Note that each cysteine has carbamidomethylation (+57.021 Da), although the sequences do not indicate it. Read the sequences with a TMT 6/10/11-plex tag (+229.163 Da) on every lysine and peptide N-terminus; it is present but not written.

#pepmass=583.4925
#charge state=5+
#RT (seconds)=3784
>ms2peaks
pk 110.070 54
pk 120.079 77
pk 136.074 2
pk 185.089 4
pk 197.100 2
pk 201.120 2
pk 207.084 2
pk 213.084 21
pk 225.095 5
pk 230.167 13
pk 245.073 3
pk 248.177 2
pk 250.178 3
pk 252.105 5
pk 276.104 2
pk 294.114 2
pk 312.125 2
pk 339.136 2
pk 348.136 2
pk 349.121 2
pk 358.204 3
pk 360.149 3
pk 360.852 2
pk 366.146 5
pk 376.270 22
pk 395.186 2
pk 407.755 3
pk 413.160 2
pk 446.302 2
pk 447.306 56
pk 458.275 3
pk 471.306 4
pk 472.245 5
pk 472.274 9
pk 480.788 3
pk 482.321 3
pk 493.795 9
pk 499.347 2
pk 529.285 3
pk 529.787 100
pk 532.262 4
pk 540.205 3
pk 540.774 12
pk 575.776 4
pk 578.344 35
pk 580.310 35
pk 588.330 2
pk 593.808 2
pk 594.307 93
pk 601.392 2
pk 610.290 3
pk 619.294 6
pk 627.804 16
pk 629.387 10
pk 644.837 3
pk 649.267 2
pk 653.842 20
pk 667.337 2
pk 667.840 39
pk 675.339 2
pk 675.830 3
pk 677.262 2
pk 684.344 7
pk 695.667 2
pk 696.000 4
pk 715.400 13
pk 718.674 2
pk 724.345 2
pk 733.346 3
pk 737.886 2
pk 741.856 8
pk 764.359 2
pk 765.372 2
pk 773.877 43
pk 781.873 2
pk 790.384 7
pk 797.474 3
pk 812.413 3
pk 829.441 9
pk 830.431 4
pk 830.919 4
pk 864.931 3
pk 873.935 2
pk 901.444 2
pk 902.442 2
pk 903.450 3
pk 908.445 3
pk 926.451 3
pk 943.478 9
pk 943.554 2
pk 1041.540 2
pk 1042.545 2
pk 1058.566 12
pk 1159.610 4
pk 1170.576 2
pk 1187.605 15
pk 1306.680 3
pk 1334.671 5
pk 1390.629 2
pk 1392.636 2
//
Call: LRFPAEDEFPDLSSHNNHMAK (99%)
Theoretical neutral mass: 2912.4645 Da; Bonds covered: 17 of 20; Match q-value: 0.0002; From protein: Creatine kinase B-type (Ckb, Q04447); Residues: 12-32; Taxon: Mus musculus; Residues the ladder does not order: L1-R2, F3-A5
Peak assignments: 110.070 = imm H, 120.079 = imm F, 185.089 = int(PD-CO), 197.100 = int(SH-CO), 201.120 = int(LS), 207.084 = int(SH-H2O), 213.084 = int(PD), 225.095 = int(SH), 230.167 = whole tag, 245.073 = int(ED), 250.178 = b2²⁺, 252.105 = int(HN), 294.114 = int(SSH-H2O), 312.125 = int(SSH), 339.136 = int(SHN), 358.204 = y4²⁺, 360.149 = int(FPD), 360.852 = y7³⁺, 366.146 = int(HNN), 376.270 = y1, 407.755 = b5²⁺, 413.160 = int(PAED), 447.306 = y2, 472.245 = y6²⁺, 472.274 = b6²⁺, 482.321 = b2-NH3, 499.347 = b2, 529.787 = b7²⁺, 532.262 = y7-NH3²⁺, 540.774 = y7²⁺, 575.776 = y8-NH3²⁺, 578.344 = y3, 594.307 = b8²⁺, 619.294 = y14³⁺, 627.804 = y9²⁺, 629.387 = b3-NH3, 667.840 = b9²⁺, 675.339 = y10-H2O²⁺, 675.830 = y10-NH3²⁺, 684.344 = y10²⁺, 695.667 = b16³⁺, 696.000 = b16³⁺ isotope, 715.400 = y4, 733.346 = y11-NH3²⁺, 741.856 = y11²⁺, 765.372 = b11-NH3²⁺, 773.877 = b11²⁺, 781.873 = y12-NH3²⁺, 790.384 = y12²⁺, 797.474 = b5-NH3, 812.413 = y5-NH3, 829.441 = y5, 864.931 = b13-H2O²⁺, 873.935 = b13²⁺, 908.445 = b14-H2O²⁺, 926.451 = y6-NH3, 943.478 = y6, 1041.540 = b7-NH3, 1042.545 = b7-NH3 isotope, 1058.566 = b7, 1159.610 = a8, 1170.576 = b8-NH3, 1187.605 = b8, 1306.680 = a9, 1334.671 = b9

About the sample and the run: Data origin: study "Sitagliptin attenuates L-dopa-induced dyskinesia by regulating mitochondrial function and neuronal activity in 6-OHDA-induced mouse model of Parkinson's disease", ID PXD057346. Sampled organism(s): Mus musculus. Striatal proteins digested on S-Trap with trypsin/LysC, TMT 11-plex labelled, pooled, high-pH reversed-phase fractionated into 24 fractions; nanoLC on C18 with Orbitrap Exploris 240 plus FAIMS Pro (CV -45/-60), HCD MS/MS. Sample details: run type: fraction series; material: striatum; mixed conditions: vehicle + L-dopa and sitagliptin + L-dopa; fraction: fraction 05. Enzyme: trypsin. The spectra come from Orbitrap Exploris 240, and fragmentation was by HCD.